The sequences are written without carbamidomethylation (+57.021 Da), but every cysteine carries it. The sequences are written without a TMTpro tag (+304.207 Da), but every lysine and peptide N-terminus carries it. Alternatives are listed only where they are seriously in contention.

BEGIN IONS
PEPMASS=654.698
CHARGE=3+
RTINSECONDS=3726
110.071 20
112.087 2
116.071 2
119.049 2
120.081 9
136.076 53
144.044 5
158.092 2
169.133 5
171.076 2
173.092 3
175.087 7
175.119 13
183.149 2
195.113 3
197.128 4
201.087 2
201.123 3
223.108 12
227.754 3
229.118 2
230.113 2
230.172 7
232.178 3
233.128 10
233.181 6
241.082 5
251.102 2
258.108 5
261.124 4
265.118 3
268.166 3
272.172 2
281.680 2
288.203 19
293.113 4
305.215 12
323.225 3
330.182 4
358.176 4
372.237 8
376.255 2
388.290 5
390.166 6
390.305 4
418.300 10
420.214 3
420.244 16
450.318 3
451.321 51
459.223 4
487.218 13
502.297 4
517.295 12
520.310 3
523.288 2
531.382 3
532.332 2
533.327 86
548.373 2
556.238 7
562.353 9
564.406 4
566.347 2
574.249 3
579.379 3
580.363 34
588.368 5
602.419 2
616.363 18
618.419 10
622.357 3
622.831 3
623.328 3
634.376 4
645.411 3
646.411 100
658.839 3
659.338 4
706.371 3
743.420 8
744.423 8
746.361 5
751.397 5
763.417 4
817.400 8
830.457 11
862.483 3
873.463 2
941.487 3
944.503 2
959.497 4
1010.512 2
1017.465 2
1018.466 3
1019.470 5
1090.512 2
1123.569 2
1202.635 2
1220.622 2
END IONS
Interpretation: IDIPPYESYEK, 0.99
Modifications: only the fixed ones | Intensity explained: 60% | Cleavages seen: 8 of 10 | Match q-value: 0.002 | Precursor neutral mass: 1961.072 Da | Order not fixed by the main ion series: P4-Y6
Interpreted peaks: 136.08 immonium Y, 195.11 internal PP, 201.12 internal DI-CO, 223.11 internal SY-CO, 229.12 internal DI, 233.13 internal PY-CO, 251.10 internal SY, 261.12 internal PY, 265.12 internal YE-CO, 281.68 y2-H2O++, 293.11 internal YE, 305.22 whole tag, 358.18 internal PPY, 390.17 internal PYE, 390.31 a1, 418.30 b1, 451.32 y1, 487.22 internal PPYE, 533.33 b2, 562.35 y2-H2O, 574.25 internal PPYES, 580.36 y2, 618.42 a3, 646.41 b3, 658.84 y8++, 659.34 y8++ M+1, 706.37 y9-H2O++, 743.42 y3, 830.46 y4, 941.49 y5-H2O, 959.50 y5

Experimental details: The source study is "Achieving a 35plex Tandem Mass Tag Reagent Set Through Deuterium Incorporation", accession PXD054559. The sample is from Homo sapiens. Cell lysis in 8 M urea/EPPS, reduction (TCEP), alkylation (iodoacetamide), chloroform-methanol precipitation, Lys-C/trypsin digestion, TMTpro/TMTproD labelling with bridge channel, pooling, Sep-Pak desalting; Orbitrap Exploris 480 / Eclipse LC-MS/MS. enzyme=trypsin. Ions fragmented via HCD.